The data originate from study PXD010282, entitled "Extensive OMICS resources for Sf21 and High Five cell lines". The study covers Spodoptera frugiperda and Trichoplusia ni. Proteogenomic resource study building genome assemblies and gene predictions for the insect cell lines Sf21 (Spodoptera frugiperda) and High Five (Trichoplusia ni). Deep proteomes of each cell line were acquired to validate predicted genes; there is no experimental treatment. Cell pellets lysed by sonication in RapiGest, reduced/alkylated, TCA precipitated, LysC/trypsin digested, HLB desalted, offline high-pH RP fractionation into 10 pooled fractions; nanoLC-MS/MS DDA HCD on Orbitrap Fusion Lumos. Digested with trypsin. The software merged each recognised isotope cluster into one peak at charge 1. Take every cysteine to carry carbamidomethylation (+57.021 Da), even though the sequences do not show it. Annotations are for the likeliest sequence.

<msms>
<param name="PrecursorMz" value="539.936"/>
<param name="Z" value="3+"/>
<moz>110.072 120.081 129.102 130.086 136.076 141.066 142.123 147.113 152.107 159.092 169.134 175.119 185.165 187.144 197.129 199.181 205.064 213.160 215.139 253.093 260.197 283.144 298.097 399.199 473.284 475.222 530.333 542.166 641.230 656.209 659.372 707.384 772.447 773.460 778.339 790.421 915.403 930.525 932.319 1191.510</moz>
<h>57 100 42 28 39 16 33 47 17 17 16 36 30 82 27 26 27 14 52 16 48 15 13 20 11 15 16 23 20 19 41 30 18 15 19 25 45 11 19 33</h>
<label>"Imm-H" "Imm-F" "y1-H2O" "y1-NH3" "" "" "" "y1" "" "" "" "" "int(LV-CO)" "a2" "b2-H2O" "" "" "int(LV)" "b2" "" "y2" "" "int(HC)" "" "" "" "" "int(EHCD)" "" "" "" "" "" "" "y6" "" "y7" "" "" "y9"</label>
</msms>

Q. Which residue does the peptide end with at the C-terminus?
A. Lysine (K)

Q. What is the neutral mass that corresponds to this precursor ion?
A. 1616.786 Da, i.e. (m/z − 1.00728) × 3.

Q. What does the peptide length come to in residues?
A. 13 residues long.

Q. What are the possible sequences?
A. LTLVFEHCDQDLK 0.99

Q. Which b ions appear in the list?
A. b2.